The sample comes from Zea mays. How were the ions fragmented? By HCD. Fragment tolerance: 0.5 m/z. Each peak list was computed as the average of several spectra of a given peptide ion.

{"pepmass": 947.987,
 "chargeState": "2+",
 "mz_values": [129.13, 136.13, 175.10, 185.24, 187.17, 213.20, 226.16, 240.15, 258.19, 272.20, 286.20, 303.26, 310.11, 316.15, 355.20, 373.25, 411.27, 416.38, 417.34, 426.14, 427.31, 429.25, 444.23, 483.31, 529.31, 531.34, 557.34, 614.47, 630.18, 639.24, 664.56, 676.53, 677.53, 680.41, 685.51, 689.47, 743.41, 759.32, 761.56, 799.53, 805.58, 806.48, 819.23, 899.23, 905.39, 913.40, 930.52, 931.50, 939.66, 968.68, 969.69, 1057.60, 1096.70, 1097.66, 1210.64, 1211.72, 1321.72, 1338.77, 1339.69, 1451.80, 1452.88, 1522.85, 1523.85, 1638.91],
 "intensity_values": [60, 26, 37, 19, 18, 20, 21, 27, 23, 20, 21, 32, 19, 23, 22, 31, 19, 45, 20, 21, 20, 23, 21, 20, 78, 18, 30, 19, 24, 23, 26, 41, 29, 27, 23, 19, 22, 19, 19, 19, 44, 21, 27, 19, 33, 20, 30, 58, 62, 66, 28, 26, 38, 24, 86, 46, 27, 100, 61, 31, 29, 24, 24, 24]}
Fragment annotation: 175.10: y1; 303.26: y2; 416.38: y3; 529.31: y4; 676.53: y5; 805.58: y6; 968.68: y7; 1096.70: y8; 1210.64: y9; 1338.77: y10; 1451.80: y11; 1522.85: y12; 258.19: b2; 373.25: b3; 444.23: b4; 557.34: b5; 685.51: b6; 799.53: b7; 286.20: y2-NH3; 1321.72: y10-NH3; 240.15: b2-H2O; 355.20: b3-H2O; 426.14: b4-H2O; 136.13: imm Y; 806.48: y6 iso1; 969.69: y7 iso1; 1097.66: y8 iso1; 1211.72: y9 iso1; 1339.69: y10 iso1; 1452.88: y11 iso1; 1523.85: y12 iso1
Peptide: KEDAIQNQYEFLIQR
Assignment confidence: high, 99%
Alternatives: none close
PTMs: none
Cleavages seen: 13 of 14
Residues the ladder does not order: K1-E2